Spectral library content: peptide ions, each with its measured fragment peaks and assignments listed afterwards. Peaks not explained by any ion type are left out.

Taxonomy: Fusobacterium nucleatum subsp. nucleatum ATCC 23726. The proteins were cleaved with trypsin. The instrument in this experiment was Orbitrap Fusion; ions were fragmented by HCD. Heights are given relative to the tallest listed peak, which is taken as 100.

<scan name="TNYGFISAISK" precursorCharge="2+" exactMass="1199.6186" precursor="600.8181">
<moz>120.080 129.102 130.086 136.076 147.113 188.104 198.088 199.072 201.123 216.098 234.145 272.162 347.228 418.268 419.159 505.300 618.386 765.455 822.473 985.537</moz>
<intensity>25 31 8 41 18 10 8 13 12 100 39 10 18 17 13 44 34 21 50 38</intensity>
<assignment>"imm. F" "y1-H2O" "y1-NH3" "imm. Y" "y1" "a2" "b2-H2O" "b2-NH3" "internal IS" "b2" "y2" "internal ISA" "y3" "y4" "b4-NH3" "y5" "y6" "y7" "y8" "y9"</assignment>
</scan>
Reliability: 99%

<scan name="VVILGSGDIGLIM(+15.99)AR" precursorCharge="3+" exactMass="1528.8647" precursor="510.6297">
<moz>171.149 175.119 199.144 312.230 317.111 329.198 393.195 442.277 506.281 555.367 619.348 676.385 741.431</moz>
<intensity>59 38 78 41 18 23 51 58 84 22 30 100 22</intensity>
<assignment>"a2" "y1" "b2" "b3" "internal GSGD" "y3-CH4SO" "y3" "y4-CH4SO" "y4" "y5-CH4SO" "y5" "y6" "b8"</assignment>
</scan>
Reliability: 99%

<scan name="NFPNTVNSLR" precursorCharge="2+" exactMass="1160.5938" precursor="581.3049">
<moz>120.081 175.119 212.104 234.124 450.749 489.278 588.348 689.396 786.416 803.440 900.493</moz>
<intensity>30 14 18 76 16 19 15 33 9 36 100</intensity>
<assignment>"imm. F" "y1" "internal PN" "a2" "y8++" "y4" "y5" "y6" "y7-NH3" "y7" "y8"</assignment>
</scan>
Reliability: 99%